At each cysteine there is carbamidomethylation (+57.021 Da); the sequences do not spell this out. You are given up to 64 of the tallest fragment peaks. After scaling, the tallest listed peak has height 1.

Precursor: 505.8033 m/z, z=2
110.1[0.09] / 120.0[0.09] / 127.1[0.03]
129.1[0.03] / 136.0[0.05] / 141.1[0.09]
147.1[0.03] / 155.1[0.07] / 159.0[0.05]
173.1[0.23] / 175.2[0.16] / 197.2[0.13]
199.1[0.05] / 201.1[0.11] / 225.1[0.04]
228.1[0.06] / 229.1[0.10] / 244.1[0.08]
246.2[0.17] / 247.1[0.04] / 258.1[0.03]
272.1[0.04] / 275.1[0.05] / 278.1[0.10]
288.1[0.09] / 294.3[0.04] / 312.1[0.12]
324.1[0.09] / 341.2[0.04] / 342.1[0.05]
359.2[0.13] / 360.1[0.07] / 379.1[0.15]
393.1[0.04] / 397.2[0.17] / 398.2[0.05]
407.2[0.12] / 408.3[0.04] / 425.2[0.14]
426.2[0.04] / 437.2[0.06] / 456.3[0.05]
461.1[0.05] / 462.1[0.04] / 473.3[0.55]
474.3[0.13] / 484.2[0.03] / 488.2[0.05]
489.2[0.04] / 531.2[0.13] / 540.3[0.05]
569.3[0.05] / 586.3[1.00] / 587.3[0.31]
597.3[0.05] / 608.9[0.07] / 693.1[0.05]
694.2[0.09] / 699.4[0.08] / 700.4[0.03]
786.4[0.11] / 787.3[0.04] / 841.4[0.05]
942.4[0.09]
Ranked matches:
* KVMNILHR (good)
Modified residues: none
Calculated mass: 1009.5855 Da
Precursor error: +6.5 ppm
Matched intensity: 49%
Backbone bonds with an ion: 6 of 7
Source protein: NADH-ubiquinone oxidoreductase 75 kDa subunit, mitochondrial (NDUFS1, P28331)
Protein positions: 511-518
Taxon: Homo sapiens
Neutral mass: 1009.592 Da
Peptide ends: one end was not made by the enzyme
Order taken from the database: K1-V2
Peak annotations:
y1: 175.2
y2: 312.1
y3: 425.2
b2: 228.1
b3: 359.2
b4: 473.3
b5: 586.3
b6: 699.4
y3-H2O: 407.2
b3-H2O: 341.2
b3-NH3: 342.1
b4-NH3: 456.3
b5-NH3: 569.3
immonium H: 110.1
y3-H2O M+1: 408.3
y3 M+1: 426.2
b4 M+1: 474.3
b5 M+1: 587.3
b6 M+1: 700.4

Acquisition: Species sampled: Homo sapiens. Sample conditions: material: skeletal muscle biopsy; clinical group: healthy (no neuromuscular disorder); extract: whole tissue protein lysate, tryptic digest. Protease for the digest: trypsin. Instrument = Orbitrap Fusion Lumos; fragmentation = HCD. Fragment masses are of low resolution, good to about 0.5 m/z.